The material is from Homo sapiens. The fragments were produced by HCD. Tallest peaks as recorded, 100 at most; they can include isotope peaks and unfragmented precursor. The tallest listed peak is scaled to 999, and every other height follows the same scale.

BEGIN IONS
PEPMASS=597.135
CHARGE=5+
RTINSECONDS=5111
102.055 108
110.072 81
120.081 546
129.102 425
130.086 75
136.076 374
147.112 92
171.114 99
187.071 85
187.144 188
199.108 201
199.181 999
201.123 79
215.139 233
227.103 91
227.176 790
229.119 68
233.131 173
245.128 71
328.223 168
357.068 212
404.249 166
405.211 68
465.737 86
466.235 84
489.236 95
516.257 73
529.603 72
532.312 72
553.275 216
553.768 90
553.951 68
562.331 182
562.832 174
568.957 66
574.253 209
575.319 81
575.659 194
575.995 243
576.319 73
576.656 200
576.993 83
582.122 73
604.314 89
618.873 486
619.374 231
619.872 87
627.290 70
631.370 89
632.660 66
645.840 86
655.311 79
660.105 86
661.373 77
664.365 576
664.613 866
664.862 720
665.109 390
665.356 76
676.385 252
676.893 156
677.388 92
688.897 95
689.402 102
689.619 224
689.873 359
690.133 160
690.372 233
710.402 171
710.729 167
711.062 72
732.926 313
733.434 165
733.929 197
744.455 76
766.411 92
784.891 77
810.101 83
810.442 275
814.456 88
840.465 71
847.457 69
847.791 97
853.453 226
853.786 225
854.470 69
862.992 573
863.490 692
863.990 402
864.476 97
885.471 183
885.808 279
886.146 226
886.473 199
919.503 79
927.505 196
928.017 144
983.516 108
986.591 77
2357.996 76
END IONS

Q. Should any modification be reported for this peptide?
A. Nope.

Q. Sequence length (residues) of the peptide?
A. The peptide is 27 residues long.

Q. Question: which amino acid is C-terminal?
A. That is glycine (G).

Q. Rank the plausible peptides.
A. ILTPEGEIFKEPYLDIHKLVQSGIKGG
Reliability: 99%

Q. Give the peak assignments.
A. 102.055 -> immonium E, 110.072 -> immonium H, 120.081 -> immonium F, 136.076 -> immonium Y, 199.181 -> a2, 227.176 -> b2, 328.223 -> b3, 405.211 -> int FKE, 489.236 -> int PYLD, 562.331 -> y11^2, 562.832 -> y11^2+i, 575.659 -> y16^3, 575.995 -> y16^3+i, 618.873 -> y12^2, 619.374 -> y12^2+i, 619.872 -> y12^2+2i, 661.373 -> y18^3, 676.385 -> y13^2, 710.402 -> y19^3, 732.926 -> y14^2, 733.434 -> y14^2+i, 810.101 -> y22^3, 814.456 -> y15^2, 853.453 -> b8, 854.470 -> y16-NH3^2, 862.992 -> y16^2, 863.490 -> y16^2+i, 863.990 -> y16^2+2i, 885.471 -> y24^3, 885.808 -> y24^3+i, 886.146 -> y24^3+2i, 886.473 -> y24^3+3i, 927.505 -> y17^2, 986.591 -> y10

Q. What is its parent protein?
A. Hedgehog-interacting protein (HHIP, Q96QV1), residues 253 to 279.